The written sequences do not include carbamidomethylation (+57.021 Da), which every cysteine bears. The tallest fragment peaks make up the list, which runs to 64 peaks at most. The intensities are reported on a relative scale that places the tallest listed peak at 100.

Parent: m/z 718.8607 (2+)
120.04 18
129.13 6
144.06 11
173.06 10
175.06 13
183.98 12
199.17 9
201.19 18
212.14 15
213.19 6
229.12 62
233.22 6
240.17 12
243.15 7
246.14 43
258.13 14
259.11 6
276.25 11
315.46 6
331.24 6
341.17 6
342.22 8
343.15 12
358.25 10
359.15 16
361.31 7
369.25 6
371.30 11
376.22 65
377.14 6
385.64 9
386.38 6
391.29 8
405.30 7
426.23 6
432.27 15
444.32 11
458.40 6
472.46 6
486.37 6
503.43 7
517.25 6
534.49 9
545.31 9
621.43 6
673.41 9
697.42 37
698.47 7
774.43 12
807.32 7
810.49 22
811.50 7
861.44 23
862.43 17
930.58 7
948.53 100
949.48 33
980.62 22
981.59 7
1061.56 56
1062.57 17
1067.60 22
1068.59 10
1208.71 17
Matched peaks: 175.06 is y1+ +R, 246.14 is y2+ +A, 361.31 is y3+ +D, 432.27 is y4+ +A, 545.31 is y5+ +I, 673.41 is y6+ +Q, 774.43 is y7+ +T, 861.44 is y8+ +S, 948.53 is y9+ +S, 1061.56 is y10+ +I, 1208.71 is y11+ +F, 229.12 is b2+ +NN, 376.22 is b3+ +F, 343.15 is y3-H2O+, 930.58 is y9-H2O+, 212.14 is b2-NH3+, 358.25 is b3-H2O+, 359.15 is b3-NH3+, 201.19 is a2+, 120.04 is imm F, 377.14 is b3+ isotope, 949.48 is y9+ isotope, 1062.57 is y10+ isotope
Assignment: NNFISSTQIADAR
Certainty: confident
Competing matches: nothing close
Mods: none
Mass error: +0.9 ppm
Observed mass: 1435.707 Da
Order not shown by the fragments: none

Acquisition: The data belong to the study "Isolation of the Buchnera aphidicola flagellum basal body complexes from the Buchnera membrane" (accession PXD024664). This sample is of Buchnera aphidicola str. APS (Acyrthosiphon pisum) origin. Buchnera cells isolated from pea aphids, lysed (lysozyme, EDTA, Triton, DNase), pH 10, 5000g spins, 30,000g pellet in TET buffer; SDS-PAGE bands excised; C18 nanoLC-MS/MS on Orbitrap Fusion, HCD; SEQUEST/Proteome Discoverer. Sample details: strain: APS (symbiont of Acyrthosiphon pisum); material: Buchnera cells isolated from pea aphids; host: Acyrthosiphon pisum line LSR1, 4th instar. For digestion, trypsin was used. Data acquired on Orbitrap Fusion. MS2 resolution: low (0.5 m/z tolerance).